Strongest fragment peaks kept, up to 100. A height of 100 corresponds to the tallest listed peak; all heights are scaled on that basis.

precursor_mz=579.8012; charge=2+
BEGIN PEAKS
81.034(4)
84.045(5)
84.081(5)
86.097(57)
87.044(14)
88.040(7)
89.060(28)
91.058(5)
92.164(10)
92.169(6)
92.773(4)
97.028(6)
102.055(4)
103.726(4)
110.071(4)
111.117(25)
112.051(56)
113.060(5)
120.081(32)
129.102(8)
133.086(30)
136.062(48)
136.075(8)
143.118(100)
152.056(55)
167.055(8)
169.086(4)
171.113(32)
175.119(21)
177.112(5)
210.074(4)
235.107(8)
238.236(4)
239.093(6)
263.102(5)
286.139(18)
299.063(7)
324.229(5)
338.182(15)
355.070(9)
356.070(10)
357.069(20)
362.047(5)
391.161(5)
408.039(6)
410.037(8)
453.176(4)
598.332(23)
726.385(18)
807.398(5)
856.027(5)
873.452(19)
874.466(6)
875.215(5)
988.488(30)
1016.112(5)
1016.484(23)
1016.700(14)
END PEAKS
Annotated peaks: 175.12 (y(1)), 338.18 (y(2)), 598.33 (y(4)), 726.39 (y(5)), 873.45 (y(6)), 988.49 (y(7)), 171.11 (b(2)), 286.14 (b(3)), 143.12 (a(2)), 235.11 (int DF-CO), 263.10 (int DF), 391.16 (int DFQ), 84.05 (imm(Q-NH3)), 86.10 (imm(L/I)), 88.04 (imm(D)), 120.08 (imm(F)), 136.08 (imm(Y))
Sequence: GIDFQFLYR
Confidence in the match: very strong, 99%
Formula: C56H79N13O14; Precursor mass error: +0.8 ppm; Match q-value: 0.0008; Protein: TonB-dependent outer membrane receptor ChvT (chvT, A0A0H3CCA6); Protein positions: 922-930; Residues the ladder does not order: G1-I2, F6-L7

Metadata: The sample under study is from Caulobacter vibrioides NA1000. Sample details: strain: NA1000; material: cells; genotype: wild type; time: exponential phase; medium: PYE; extract: SCX fraction, IMAC phosphopeptide enrichment. Proteolysis was carried out with trypsin. Instrument: Q Exactive (fragmentation by HCD).